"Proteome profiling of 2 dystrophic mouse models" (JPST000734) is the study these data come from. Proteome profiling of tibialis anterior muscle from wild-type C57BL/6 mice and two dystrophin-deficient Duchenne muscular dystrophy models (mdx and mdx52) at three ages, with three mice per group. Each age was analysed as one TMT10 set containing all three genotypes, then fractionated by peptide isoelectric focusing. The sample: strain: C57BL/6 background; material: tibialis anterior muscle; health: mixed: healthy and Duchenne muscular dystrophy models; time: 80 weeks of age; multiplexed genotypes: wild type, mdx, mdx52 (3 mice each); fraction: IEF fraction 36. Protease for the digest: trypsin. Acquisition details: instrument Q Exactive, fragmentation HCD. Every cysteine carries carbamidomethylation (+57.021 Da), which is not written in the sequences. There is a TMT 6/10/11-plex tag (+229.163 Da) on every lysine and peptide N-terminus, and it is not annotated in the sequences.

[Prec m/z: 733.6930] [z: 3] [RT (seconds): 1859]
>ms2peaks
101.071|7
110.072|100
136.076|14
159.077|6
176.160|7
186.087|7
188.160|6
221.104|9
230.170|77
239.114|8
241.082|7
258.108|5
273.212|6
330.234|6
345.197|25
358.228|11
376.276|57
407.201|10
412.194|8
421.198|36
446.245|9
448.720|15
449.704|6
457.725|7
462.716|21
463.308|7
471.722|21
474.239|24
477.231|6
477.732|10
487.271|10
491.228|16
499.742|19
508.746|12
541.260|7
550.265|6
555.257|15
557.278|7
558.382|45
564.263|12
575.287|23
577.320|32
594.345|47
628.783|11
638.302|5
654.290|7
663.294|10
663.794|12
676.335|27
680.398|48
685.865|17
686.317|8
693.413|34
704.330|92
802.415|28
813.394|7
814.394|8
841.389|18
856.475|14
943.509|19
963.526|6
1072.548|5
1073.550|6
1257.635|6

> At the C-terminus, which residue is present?
It is lysine (K).

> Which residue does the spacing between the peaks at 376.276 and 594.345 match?
The residue mass of tryptophan (W) with dioxidation is 218.069, which matches the gap of 218.069.

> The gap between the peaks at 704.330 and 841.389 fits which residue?
Delta = 137.059; match: histidine (H) (residue mass 137.059).

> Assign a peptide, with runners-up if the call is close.
  DETEHTGQESYVW(diox)K (fairly high, 90%)

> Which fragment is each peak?
y1 376.276
y2 594.345
y3 693.413
y4 856.475
y5 943.509
y6 1072.548
y8 1257.635
b1 345.197
b2 474.239
b3 575.287
b4 704.330
b5 841.389
b5 2+ 421.198
b6 2+ 471.722
b8 2+ 564.263
b9 2+ 628.783
y2-NH3 577.320
b3-H2O 557.278
b4-H2O 686.317
b5-H2O 2+ 412.194
b6-H2O 2+ 462.716
b7-H2O 2+ 491.228
b8-H2O 2+ 555.257
b10-H2O 2+ 663.294
a2 446.245
a4 676.335
a5 813.394
internal TG 159.077
internal GQ 186.087
internal HT-H2O 221.104
internal HT 239.114
internal QE 258.108
Q immonium 101.071
H immonium 110.072
Y immonium 136.076
whole tag 230.170
b10-H2O 2+ 13C 663.794
a5 13C 814.394
y6 13C 1073.550

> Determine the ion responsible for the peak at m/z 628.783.
The signal at m/z 628.783 is annotated b9 2+: the first 9 residues (DETEHTGQE), charge 2+.